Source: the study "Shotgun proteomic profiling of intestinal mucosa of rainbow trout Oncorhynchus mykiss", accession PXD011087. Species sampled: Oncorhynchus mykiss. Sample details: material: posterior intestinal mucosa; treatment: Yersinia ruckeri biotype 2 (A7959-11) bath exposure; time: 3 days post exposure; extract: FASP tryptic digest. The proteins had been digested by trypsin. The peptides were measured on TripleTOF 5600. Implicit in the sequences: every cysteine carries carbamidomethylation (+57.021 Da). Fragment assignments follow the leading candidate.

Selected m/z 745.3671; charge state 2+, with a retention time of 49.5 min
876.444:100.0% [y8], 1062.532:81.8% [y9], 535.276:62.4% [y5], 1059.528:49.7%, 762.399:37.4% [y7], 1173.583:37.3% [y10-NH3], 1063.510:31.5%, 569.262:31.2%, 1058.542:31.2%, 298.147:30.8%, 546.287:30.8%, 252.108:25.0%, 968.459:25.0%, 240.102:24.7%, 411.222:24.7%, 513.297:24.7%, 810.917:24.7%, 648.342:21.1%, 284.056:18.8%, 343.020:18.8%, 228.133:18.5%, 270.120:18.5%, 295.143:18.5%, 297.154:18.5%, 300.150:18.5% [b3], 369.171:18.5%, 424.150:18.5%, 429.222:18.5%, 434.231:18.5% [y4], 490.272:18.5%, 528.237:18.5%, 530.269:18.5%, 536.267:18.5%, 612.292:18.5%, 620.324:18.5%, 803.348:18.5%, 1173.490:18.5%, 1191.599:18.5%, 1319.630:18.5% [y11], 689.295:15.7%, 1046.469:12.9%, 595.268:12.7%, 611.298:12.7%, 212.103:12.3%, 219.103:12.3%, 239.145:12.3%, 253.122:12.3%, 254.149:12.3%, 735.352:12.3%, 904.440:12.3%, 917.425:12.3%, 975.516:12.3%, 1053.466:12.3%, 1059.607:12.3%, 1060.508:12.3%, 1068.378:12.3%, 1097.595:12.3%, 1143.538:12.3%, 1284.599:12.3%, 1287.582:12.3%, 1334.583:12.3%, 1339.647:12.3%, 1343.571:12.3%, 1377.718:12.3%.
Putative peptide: LGEQWNNLTDATK [0.99]
Modifications: none
Chemical formula: C64H100N18O23
Explained intensity: 27%
Bond coverage: 7 of 12
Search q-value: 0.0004
Measured neutral mass: 1488.720 Da